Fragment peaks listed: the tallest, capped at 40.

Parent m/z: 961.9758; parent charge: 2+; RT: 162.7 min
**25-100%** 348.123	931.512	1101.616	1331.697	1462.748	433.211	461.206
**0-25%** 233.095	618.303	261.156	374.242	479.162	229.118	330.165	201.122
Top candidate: MTDIMTEGITIVEDINK
P(correct): 0.99
Other possibilities: -
Elemental formula: C81H139N19O30S2 | Precursor error: -0.3 ppm | Explained intensity: 95% | Bond coverage: 8 of 16 | Protein's organism: Mus musculus | Residues the ladder does not order: M1-T2, T6-E7, G8-I9, T10-D14, N16-K17
Ion assignments:
261.156 → y2
374.242 → y3
931.512 → y8
1101.616 → y10
1331.697 → y12
1462.748 → y13
233.095 → b2
348.123 → b3
461.206 → b4
433.211 → a4
201.122 → int DI-CO
229.118 → int DI
330.165 → int TDI

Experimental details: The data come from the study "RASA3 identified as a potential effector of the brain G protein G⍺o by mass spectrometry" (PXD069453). Biological source: Mus musculus. Sample details: material: whole brain lysate immunoprecipitate; treatment: anti-Gαo IP, GTPγS; dose: 100 µM nucleotide; extract: gel plug in-gel tryptic digest. The peptides result from digestion with trypsin. For these measurements the instrument was Q Exactive Plus.